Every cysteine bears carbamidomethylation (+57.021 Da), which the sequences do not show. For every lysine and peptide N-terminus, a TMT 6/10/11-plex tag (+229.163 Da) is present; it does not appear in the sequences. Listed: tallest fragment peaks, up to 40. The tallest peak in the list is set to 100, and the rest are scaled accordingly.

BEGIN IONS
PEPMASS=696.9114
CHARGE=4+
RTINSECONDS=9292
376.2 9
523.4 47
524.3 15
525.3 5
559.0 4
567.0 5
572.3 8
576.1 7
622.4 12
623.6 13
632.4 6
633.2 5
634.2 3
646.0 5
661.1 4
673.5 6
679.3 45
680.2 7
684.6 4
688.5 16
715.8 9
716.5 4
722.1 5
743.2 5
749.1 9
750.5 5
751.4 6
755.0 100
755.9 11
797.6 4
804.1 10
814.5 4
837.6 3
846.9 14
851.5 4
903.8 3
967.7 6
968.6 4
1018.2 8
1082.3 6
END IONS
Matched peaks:
| m/z | ion |
|---|---|
| 376.2 | y1 +K |
| 523.4 | y2 +F |
| 622.4 | y3 +V |
| 750.5 | y4 +Q |
| 851.5 | y5 +T |
| 716.5 | b4 |
| 576.1 | b8++ |
| 632.4 | b9++ +L |
| 846.9 | b13++ |
| 967.7 | b15++ +NQ |
| 1018.2 | b16++ +T |
| 1082.3 | b17++ +Q |
| 623.6 | b9-H2O++ |
| 688.5 | a4 |
| 524.3 | y2 iso1 |
Likeliest peptide: FLIIPLHSLMPTVNQTQVFK
Probability correct: 99%
PTMs: only the fixed ones
Calculated mass: 2783.6178 Da
Share of listed intensity explained: 39%
Protein: ATP-dependent DNA/RNA helicase DHX36 (DHX36, Q9H2U1)
Location: 519-538
Precursor neutral mass: 2783.616 Da

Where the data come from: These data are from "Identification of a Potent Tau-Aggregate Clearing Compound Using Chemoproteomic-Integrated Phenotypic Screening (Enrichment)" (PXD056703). Sample from Homo sapiens. Experimental condition: strain: SH-SY5Y; material: cell lysate; extract: streptavidin enrichment of probe-labelled proteins. The protein sample was treated with trypsin for digestion. Instrument and fragmentation method: Orbitrap Fusion Lumos, CID. Fragment masses are of low resolution, good to about 0.5 m/z.